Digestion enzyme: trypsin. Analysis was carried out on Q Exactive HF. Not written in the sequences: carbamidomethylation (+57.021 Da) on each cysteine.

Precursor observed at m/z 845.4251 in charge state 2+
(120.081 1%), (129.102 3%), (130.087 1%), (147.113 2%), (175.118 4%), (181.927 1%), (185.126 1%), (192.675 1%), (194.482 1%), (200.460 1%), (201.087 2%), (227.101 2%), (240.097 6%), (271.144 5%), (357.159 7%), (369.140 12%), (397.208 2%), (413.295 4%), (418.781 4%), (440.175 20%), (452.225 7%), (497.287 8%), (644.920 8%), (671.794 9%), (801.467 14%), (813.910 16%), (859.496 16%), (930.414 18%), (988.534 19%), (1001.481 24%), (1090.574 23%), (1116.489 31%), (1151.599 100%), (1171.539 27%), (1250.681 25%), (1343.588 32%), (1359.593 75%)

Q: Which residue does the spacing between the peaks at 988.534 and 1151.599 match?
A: Subtraction gives 163.065, which matches the residue mass of tyrosine (Y) (163.063).

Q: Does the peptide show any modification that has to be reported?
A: Yes, it carries cyclisation to pyroglutamate on the N-terminus.

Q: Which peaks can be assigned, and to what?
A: {"129.10": "y1-H2O", "130.09": "y1-NH3", "147.11": "y1", "185.13": "int. LA", "201.09": "int. EA", "240.10": "b2", "369.14": "b3", "440.18": "b4", "671.79": "b12-NH3++", "859.50": "y8", "988.53": "y9", "1151.60": "y10", "1250.68": "y11", "1359.59": "b12"}

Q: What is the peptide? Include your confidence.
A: [Gln->pyro-Glu]-QQEAVYEATRAELAK, very strong

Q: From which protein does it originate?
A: Suppressor of forked domain-containing protein (CHLRE_16g670300v5, A0A2K3CUA0), residues 334 to 348.

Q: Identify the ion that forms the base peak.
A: The ion at m/z 1151.599 is y10, corresponding to the last 10 residues (YEATRAELAK), charge 1+.

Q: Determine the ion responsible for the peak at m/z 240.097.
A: Peak at m/z 240.097, assigned b2: the first 2 residues (QQ), charge 1+.

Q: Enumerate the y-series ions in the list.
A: y1, y8, y9, y10 and y11.